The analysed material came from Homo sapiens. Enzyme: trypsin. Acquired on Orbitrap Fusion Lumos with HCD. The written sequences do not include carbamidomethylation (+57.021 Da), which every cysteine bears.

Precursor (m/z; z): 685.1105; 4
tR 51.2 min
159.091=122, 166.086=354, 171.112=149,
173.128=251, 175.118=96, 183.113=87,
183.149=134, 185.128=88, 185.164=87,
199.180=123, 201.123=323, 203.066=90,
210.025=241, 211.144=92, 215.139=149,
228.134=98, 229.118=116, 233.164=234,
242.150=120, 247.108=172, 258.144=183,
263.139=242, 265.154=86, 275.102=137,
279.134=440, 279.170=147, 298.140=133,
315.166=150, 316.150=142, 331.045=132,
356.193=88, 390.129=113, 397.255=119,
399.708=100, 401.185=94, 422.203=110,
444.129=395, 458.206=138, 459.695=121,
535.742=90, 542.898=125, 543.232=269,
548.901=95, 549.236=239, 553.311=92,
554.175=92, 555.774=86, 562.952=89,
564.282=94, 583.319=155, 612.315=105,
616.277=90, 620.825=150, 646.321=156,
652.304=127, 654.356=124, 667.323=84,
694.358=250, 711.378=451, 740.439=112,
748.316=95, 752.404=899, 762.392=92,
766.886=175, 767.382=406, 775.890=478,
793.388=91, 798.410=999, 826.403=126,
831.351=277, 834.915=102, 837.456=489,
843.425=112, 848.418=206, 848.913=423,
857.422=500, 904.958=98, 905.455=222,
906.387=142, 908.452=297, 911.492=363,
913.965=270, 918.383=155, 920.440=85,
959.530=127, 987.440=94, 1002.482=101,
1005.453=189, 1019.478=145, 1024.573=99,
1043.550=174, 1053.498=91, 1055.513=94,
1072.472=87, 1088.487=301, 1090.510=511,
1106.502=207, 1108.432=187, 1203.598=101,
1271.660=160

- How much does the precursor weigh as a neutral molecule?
  The m/z less the proton mass (1.00728), all multiplied by 4, is 2736.413 Da.

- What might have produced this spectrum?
  - QAKEERTFHIFYYLLSGAGEHLK | secure, 99%

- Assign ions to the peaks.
    258.144 int LSG
  356.193 y7²⁺
  397.255 y3
  399.708 y8²⁺
  555.774 b9-NH3²⁺
  564.282 b9²⁺
  583.319 y5
  612.315 b10-NH3²⁺
  620.825 b10²⁺
  654.356 y6
  694.358 b11²⁺
  711.378 y7
  766.886 b12-H2O²⁺
  767.382 b12-NH3²⁺
  775.890 b12²⁺
  798.410 y8
  826.403 b7-NH3
  843.425 b7
  848.418 b13-H2O²⁺
  848.913 b13-NH3²⁺
  857.422 b13²⁺
  904.958 b14-H2O²⁺
  905.455 b14-NH3²⁺
  911.492 y9
  913.965 b14²⁺
  1024.573 y10